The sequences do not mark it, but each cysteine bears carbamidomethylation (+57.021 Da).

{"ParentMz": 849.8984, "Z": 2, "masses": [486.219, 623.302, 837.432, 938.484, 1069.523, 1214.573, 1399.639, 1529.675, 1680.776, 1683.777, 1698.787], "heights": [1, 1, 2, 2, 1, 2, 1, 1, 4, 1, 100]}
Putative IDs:
1) LGEGEGSMTK[hydroxyisobutyryl]EEFAK | tentative, 40%
Observed mass: 1697.782 Da
Fragment assignments: b5 = 486.219 | y5 = 623.302 | y6 = 837.432 | y7 = 938.484 | y8 = 1069.523 | y12 = 1399.639 | prec = 1698.787

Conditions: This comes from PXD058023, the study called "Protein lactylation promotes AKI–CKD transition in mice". In terms of species, the sample is from Mus musculus. Sample details: material: kidney. Proteins were cut into peptides with trypsin. MS/MS acquired on timsTOF Pro. The software merged each recognised isotope cluster into one peak at charge 1.